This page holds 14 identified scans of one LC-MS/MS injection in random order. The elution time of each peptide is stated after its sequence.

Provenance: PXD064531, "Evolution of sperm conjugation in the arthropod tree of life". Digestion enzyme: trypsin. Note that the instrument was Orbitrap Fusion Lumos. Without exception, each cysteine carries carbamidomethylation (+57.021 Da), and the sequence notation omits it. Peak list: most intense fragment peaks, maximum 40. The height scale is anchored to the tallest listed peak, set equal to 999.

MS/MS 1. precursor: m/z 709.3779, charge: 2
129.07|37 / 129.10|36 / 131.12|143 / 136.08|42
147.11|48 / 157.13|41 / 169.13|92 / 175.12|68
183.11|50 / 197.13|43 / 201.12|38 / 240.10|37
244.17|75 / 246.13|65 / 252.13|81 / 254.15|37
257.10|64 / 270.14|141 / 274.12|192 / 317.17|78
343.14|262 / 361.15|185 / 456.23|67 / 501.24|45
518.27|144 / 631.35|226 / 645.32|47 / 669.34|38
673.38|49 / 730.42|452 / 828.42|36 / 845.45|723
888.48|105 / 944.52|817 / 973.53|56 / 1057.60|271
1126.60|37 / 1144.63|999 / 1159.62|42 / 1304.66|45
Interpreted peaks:
mz,ion
175.12,y1
183.11,int(SI-H2O)
201.12,int(SI)
246.13,a2
274.12,b2
343.14,b3-H2O
361.15,b3
456.23,b4-H2O
501.24,y4-NH3
518.27,y4
631.35,y5
730.42,y6
828.42,y7-NH3
845.45,y7
944.52,y8
1057.60,y9
1144.63,y10
1304.66,y11
Best candidate: LCSIVDVINQTR (99%)
tR = 83.6 min

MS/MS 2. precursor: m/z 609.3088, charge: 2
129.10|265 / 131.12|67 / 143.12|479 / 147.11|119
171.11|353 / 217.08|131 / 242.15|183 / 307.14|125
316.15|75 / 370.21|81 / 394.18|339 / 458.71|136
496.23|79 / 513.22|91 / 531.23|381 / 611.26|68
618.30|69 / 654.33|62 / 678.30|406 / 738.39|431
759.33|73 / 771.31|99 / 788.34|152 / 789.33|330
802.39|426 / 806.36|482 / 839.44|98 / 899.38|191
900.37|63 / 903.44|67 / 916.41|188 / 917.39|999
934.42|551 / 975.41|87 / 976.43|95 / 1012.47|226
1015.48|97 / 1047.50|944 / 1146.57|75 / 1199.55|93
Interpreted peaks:
mz,ion
129.10,y1-H2O
143.12,a2
147.11,y1
171.11,b2
242.15,int(IQ)
307.14,y2
370.21,int(IQQ)
394.18,y3
458.71,y7-H2O 2+
513.22,y4-H2O
531.23,y4
678.30,y5
788.34,y6-H2O
789.33,y6-NH3
806.36,y6
916.41,y7-H2O
917.39,y7-NH3
934.42,y7
1047.50,y8
1146.57,y9
Best candidate: AVIQQFHSCK (99%)
tR = 38.2 min

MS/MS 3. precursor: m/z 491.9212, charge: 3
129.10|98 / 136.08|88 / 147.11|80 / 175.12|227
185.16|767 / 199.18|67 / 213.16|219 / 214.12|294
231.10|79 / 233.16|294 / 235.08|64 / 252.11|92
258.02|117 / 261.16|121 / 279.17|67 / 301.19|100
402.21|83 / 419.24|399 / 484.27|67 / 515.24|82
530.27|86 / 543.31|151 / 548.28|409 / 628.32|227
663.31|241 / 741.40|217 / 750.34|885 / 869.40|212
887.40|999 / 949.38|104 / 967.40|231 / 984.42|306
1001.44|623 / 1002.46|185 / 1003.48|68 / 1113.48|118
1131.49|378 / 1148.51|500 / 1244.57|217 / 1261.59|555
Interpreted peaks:
mz,ion
175.12,y1
185.16,a2
213.16,b2
233.16,int(LF-CO)
252.11,int(NH)
261.16,int(LF)
402.21,y3-NH3
419.24,y3
548.28,y4
663.31,y5
750.34,y6
887.40,y7
984.42,y8-NH3
1001.44,y8
1131.49,y9-NH3
1148.51,y9
1244.57,y10-NH3
1261.59,y10
Best candidate: VILFNHSDEPFR (99%)
tR = 72.2 min

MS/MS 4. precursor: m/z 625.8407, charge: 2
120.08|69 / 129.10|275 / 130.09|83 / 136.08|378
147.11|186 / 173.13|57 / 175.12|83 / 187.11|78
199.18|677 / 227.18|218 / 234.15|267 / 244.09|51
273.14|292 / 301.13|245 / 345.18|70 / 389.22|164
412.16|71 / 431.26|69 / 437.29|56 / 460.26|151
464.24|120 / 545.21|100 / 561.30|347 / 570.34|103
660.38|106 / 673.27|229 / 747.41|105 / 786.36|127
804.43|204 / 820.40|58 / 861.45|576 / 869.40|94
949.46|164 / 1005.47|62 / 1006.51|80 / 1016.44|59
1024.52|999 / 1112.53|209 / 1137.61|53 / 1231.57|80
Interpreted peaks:
mz,ion
129.10,y1-H2O
130.09,y1-NH3
136.08,Imm-Y
147.11,y1
187.11,int(SV)
199.18,a2
227.18,b2
345.18,int(GSVT)
389.22,y4
460.26,y5
561.30,y6
660.38,y7
747.41,y8
804.43,y9
861.45,y10
1006.51,y11-H2O
1024.52,y11
1137.61,y12
Best candidate: IIYGGSVTAGNAK (99%)
Likely co-fragmented peptide: HYEDQLTESK, 2+, precursor 625.29. Ions: y2 234.15, b2 301.13, y4 464.24, b4 545.21, b5 673.27, b6 786.36, y8 949.46, b8 1016.44, y9 1112.53
tR = 49.6 min

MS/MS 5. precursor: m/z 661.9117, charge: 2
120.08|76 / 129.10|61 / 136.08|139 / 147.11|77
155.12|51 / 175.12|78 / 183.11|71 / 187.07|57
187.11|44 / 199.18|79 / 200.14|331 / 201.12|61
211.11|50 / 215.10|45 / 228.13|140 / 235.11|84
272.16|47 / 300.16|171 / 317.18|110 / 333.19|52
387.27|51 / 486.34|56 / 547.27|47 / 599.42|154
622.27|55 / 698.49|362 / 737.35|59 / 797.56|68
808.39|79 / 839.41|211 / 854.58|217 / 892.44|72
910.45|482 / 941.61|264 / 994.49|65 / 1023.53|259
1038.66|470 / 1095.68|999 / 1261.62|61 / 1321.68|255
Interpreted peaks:
mz,ion
175.12,y1
200.14,a2
211.11,b2-NH3
228.13,b2
387.27,y3
486.34,y4
599.42,y5
698.49,y6
797.56,y7
854.58,y8
941.61,y9
1038.66,y10
1095.68,y11
Best candidate: NIGPSGVVLVIVR (99%)
tR = 90.6 min

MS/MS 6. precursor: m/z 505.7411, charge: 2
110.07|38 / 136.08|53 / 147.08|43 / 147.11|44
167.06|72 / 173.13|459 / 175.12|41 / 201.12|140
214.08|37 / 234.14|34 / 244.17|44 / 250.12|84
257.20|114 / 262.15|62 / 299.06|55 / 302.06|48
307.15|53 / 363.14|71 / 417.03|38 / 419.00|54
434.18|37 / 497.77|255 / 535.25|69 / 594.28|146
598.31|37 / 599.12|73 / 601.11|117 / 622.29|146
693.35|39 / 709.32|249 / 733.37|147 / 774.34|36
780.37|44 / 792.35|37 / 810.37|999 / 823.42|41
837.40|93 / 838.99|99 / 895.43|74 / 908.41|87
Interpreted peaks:
mz,ion
173.13,a2
175.12,y1
201.12,b2
262.15,y2
535.25,y5
622.29,y6
709.32,y7
792.35,y8-H2O
810.37,y8
Best candidate: TVTSSSGESR (99%)
tR = 18.2 min

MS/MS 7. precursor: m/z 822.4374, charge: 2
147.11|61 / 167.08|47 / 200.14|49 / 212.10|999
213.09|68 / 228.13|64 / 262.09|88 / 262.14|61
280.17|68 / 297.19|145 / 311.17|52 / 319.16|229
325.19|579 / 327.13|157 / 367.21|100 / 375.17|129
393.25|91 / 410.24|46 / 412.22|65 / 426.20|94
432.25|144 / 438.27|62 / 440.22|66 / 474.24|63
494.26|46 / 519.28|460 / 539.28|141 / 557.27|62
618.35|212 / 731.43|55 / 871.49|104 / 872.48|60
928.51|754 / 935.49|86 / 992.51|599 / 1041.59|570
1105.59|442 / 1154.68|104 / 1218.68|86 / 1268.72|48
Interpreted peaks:
mz,ion
147.11,y1
228.13,int(IGG)
262.09,int(GGM[Oxidation])
262.14,y2
319.16,y3
325.19,int(PNI)
327.13,int(DPN)
375.17,int(IGGM[Oxidation])
426.20,b4
432.25,y4
438.27,int(PNII)
440.22,int(DPNI)
519.28,y5
539.28,b5
618.35,y6
731.43,y7
871.49,y9-CH4SO
928.51,y10-CH4SO
935.49,y9
992.51,y10
1041.59,y11-CH4SO
1105.59,y11
1154.68,y12-CH4SO
1218.68,y12
1268.72,y13-CH4SO
Best candidate: VDPNIIGGM[Oxidation]IVSIGDK (99%)
tR = 86.6 min

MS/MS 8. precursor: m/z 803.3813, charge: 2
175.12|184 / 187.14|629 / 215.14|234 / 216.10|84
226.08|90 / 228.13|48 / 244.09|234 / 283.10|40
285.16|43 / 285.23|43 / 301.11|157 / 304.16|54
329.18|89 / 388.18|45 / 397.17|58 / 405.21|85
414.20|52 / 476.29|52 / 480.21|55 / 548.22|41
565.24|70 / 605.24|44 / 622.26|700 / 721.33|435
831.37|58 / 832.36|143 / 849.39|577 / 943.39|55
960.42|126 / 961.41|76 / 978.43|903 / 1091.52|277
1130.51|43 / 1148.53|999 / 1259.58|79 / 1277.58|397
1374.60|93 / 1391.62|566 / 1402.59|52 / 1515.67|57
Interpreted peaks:
mz,ion
175.12,y1
187.14,a2
215.14,b2
216.10,int(NE-CO)
226.08,int(NE-H2O)
228.13,int(LN)
244.09,int(NE)
283.10,int(NEG-H2O)
285.16,int(QVG)
301.11,int(NEG)
304.16,y2
329.18,b3
388.18,y3-NH3
405.21,y3
414.20,int(LNEG)
548.22,y4-NH3
565.24,y4
605.24,y5-NH3
622.26,y5
721.33,y6
832.36,y7-NH3
849.39,y7
960.42,y8-H2O
961.41,y8-NH3
978.43,y8
1091.52,y9
1148.53,y10
1259.58,y11-H2O
1277.58,y11
1374.60,y12-NH3
1391.62,y12
Best candidate: TLNEGLEQVGCTER (99%)
tR = 57.2 min

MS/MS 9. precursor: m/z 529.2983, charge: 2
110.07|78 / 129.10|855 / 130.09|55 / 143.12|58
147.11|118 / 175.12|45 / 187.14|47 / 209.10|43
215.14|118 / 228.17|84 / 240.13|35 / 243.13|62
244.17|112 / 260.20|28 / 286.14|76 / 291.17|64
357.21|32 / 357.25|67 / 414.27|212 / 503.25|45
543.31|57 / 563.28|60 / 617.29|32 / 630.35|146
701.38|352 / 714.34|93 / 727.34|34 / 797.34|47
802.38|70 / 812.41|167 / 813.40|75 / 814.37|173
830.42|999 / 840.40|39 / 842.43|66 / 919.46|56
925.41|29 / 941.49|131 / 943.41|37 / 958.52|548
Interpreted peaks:
mz,ion
129.10,y1-H2O
130.09,y1-NH3
147.11,y1
228.17,b2
260.20,y2
357.21,b3
357.25,y3
414.27,y4
543.31,y5
630.35,y6
701.38,y7
812.41,y8-H2O
813.40,y8-NH3
830.42,y8
941.49,y9-NH3
958.52,y9
Best candidate: VKEASEGPLK (99%)
tR = 27.4 min

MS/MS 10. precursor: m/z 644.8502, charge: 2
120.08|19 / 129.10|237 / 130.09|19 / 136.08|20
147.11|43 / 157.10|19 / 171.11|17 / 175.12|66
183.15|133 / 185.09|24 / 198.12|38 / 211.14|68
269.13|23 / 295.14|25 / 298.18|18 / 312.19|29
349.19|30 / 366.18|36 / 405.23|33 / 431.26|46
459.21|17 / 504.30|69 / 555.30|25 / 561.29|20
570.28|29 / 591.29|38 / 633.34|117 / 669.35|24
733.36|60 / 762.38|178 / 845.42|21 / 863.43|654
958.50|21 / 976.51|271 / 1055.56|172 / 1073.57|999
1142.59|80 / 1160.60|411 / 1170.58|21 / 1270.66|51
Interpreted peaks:
mz,ion
157.10,int(SP-CO)
175.12,y1
183.15,int(PL-CO)
185.09,int(SP)
198.12,b2-H2O
211.14,int(PL)
298.18,int(SPL)
312.19,int(PLT)
405.23,y3
459.21,int(TEEV)
504.30,y4
570.28,int(PLTEE)
633.34,y5
669.35,int(PLTEEV)
762.38,y6
845.42,y7-H2O
863.43,y7
958.50,y8-H2O
976.51,y8
1055.56,y9-H2O
1073.57,y9
1142.59,y10-H2O
1160.60,y10
Best candidate: KSPLTEEVVMR (99%)
tR = 54.4 min

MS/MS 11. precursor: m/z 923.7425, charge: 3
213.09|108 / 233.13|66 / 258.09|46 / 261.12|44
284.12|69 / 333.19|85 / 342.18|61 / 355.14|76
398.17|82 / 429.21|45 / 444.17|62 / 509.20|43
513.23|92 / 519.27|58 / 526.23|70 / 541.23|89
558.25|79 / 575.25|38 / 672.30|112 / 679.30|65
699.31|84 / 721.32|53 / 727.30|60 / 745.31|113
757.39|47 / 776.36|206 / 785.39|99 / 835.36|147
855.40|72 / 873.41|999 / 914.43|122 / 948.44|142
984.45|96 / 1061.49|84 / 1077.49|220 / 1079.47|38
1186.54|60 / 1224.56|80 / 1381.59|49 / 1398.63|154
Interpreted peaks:
mz,ion
213.09,int(PD)
233.13,a2
258.09,int(PC)
261.12,b2
284.12,int(PDA)
333.19,y2
342.18,int(PPF)
355.14,int(PPC)
398.17,int(PDAN)
429.21,int(PPFS)
444.17,int(PCW)
519.27,y3
526.23,int(PDANQ)
541.23,int(PPCW)
575.25,int(PFSEN)
672.30,int(PPFSEN)
679.30,y4
721.32,b6
727.30,int(PPCWW)
776.36,y5
835.36,b7
873.41,y6
948.44,b8
984.45,y7-NH3
1077.49,b9
1186.54,y9
1224.56,b10
1381.59,y11-NH3
1398.63,y11
Best candidate: YPPFSENIEFM[Oxidation]PDANQPPCWWK (99%)
tR = 105.9 min

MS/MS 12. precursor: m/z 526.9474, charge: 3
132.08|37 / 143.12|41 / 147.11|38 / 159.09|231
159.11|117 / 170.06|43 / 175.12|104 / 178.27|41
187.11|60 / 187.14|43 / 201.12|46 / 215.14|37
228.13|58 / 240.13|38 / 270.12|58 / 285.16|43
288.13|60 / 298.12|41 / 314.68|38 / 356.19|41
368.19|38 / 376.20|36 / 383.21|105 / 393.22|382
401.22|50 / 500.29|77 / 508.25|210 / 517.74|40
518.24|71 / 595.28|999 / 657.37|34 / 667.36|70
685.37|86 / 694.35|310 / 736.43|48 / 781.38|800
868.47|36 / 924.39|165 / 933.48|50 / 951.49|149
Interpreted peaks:
mz,ion
159.09,Imm-W
159.11,int(SV-CO)
175.12,y1
187.11,int(SV)
187.14,int(TI-CO)
201.12,int(LS)
215.14,int(TI)
228.13,int(VQ)
270.12,b2-H2O
285.16,int(VQG)
288.13,b2
376.20,y3-NH3
383.21,b3-H2O
393.22,y3
401.22,b3
500.29,b4
508.25,y4
595.28,y5
657.37,a6
667.36,b6-H2O
685.37,b6
694.35,y6
781.38,y7
933.48,y9-H2O
951.49,y9
Best candidate: WTIVQGLSVSDFAR (99%)
tR = 101.2 min

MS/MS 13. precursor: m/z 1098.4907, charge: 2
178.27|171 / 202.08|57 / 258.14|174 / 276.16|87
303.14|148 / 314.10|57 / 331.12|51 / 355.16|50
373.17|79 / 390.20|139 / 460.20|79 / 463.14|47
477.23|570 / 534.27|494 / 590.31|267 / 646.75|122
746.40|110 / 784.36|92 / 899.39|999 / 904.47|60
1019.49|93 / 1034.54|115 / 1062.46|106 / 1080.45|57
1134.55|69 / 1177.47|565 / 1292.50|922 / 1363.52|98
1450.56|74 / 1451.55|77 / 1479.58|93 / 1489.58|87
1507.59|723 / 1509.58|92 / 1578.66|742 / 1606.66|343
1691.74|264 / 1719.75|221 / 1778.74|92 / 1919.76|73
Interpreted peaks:
mz,ion
202.08,int(SN)
258.14,y2-H2O
276.16,y2
303.14,b2-NH3
331.12,int(SNE)
373.17,y3-NH3
390.20,y3
460.20,y4-NH3
477.23,y4
534.27,b4
590.31,y5
646.75,b10 2+
746.40,y7
784.36,b6
899.39,b7
904.47,y9
1019.49,y10
1062.46,b8
1177.47,b9
1292.50,b10
1363.52,b11
1450.56,b12
1489.58,b13-H2O
1507.59,b13
1578.66,a14
1606.66,b14
1691.74,a15
1719.75,b15
Best candidate: YRVDSYDYDDASGVISNEK (99%)
tR = 65.7 min

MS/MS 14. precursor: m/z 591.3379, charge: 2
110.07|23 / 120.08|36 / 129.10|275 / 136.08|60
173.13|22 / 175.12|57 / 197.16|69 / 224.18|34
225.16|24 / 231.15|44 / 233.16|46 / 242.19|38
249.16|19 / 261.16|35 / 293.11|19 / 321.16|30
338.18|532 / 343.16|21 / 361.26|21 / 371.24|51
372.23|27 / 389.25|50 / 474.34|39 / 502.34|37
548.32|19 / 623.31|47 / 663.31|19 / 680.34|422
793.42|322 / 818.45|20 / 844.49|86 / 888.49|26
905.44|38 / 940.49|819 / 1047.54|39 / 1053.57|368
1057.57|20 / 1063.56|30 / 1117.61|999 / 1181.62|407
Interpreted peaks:
mz,ion
120.08,Imm-F
136.08,Imm-Y
175.12,y1
224.18,b2-H2O
225.16,b2-NH3
233.16,int(LF-CO)
242.19,b2
261.16,int(LF)
321.16,y2-NH3
338.18,y2
343.16,int(GGLD)
361.26,a3
371.24,b3-H2O
372.23,b3-NH3
389.25,b3
474.34,a4
502.34,b4
623.31,y5
663.31,y6-NH3
680.34,y6
793.42,y7
844.49,b8
940.49,y8
1053.57,y9
Best candidate: KLFIGGLDYR (99%)
tR = 72.9 min